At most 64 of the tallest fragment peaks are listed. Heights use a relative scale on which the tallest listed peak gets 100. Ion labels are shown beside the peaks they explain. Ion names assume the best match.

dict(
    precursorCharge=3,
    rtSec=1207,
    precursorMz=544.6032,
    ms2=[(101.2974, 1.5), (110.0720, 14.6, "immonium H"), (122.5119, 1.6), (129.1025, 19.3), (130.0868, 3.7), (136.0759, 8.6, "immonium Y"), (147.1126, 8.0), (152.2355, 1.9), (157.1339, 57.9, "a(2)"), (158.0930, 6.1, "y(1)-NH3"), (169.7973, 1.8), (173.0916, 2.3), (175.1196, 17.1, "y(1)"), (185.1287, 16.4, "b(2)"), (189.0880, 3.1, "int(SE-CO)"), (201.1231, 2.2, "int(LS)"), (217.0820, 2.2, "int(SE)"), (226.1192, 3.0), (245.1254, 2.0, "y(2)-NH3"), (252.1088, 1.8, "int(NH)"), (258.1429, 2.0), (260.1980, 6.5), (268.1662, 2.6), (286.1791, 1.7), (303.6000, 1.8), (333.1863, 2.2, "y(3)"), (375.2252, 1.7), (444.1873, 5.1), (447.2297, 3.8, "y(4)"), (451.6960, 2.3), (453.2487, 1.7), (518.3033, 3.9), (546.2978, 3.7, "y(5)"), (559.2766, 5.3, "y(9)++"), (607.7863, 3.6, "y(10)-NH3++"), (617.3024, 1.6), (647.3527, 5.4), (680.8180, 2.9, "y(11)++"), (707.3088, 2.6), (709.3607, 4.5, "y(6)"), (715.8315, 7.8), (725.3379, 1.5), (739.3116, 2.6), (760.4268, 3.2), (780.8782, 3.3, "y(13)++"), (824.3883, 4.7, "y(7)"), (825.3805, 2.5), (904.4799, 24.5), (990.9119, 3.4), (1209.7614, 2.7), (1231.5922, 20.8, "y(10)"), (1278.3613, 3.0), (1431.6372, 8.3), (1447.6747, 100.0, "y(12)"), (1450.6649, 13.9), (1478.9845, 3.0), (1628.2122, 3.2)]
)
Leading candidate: ALSENHRDYVNASR, 0.99
Modifications: none | Elemental formula: C67H106N24O24 | Calculated monoisotopic mass: 1630.7812 Da | Mass error: +4.0 ppm | Bonds covered: 11 of 13 | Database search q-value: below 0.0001 | Protein: ABC transmembrane type-1 domain-containing protein (HMPREF9195_01700, A0AA87NKM7)

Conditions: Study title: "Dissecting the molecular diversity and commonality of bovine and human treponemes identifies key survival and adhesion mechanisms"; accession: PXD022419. Conditions of this sample: material: cell pellet. Peptides were generated by digestion with trypsin. Run on Q Exactive.